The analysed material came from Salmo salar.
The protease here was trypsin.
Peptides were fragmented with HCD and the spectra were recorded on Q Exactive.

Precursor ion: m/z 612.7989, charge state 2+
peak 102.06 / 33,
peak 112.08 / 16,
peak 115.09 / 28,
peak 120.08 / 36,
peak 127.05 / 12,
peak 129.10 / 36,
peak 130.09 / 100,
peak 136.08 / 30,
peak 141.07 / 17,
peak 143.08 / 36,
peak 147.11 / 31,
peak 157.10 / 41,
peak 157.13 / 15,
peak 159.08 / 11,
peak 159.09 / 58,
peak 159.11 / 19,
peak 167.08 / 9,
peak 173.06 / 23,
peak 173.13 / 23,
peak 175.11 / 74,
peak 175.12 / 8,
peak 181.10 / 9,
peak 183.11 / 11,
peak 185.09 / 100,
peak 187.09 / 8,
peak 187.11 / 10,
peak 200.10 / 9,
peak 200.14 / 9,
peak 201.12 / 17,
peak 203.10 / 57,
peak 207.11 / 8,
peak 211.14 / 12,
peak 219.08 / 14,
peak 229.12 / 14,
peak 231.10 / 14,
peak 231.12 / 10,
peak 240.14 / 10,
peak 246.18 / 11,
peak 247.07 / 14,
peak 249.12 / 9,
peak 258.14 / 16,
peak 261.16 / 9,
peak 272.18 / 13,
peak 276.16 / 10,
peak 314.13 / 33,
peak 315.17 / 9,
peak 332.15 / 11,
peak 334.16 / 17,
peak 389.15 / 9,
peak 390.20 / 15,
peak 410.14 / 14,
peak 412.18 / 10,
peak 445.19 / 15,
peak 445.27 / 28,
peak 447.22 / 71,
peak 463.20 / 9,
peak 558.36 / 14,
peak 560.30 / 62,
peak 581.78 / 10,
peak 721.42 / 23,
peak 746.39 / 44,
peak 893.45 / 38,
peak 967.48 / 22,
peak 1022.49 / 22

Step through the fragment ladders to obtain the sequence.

Taking the precursor at m/z 612.7989 with its charge of 2+, we get a neutral mass of 1223.583 Da.

y ions: C-terminus first, starting mass water plus a proton (19.018):
y1 147.11: +128.09 = K
y2 276.16: +129.05 = E
y3 390.20: +114.04 = N
y4 447.22: +57.02 = G
y5 560.30: +113.08 = L/I
y6 746.39: +186.09 = W
y7 893.45: +147.06 = F
y8 1022.49: +129.04 = E
Taking the last y ion from MH+ leaves 202.10 = perhaps T + T

From a start of one proton (1.007), the b ions read from the N-terminal end:
b2 203.10: +202.09 = possibly A + M, or T + T
b3 332.15: +129.05 = E

From these steps alone: <202.09>EFWLGNEK. L is written for L/I.

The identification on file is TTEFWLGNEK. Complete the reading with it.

TT accounts for the 202.09 gap (calc. 202.095).
The whole peptide comes to 1223.582 Da, against 1223.583 measured.

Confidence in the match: 99%
Assigned peaks: 147.11 is y1, 276.16 is y2, 390.20 is y3, 447.22 is y4, 560.30 is y5, 746.39 is y6, 893.45 is y7, 1022.49 is y8, 203.10 is b2, 332.15 is b3, 129.10 is y1-H2O, 130.09 is y1-NH3, 258.14 is y2-H2O, 185.09 is b2-H2O, 314.13 is b3-H2O, 175.11 is a2, 231.10 is internal TE, 334.16 is internal FW, 445.19 is internal EFW-H2O, 463.20 is internal EFW, 102.06 is Imm-E, 120.08 is Imm-F, 159.09 is Imm-W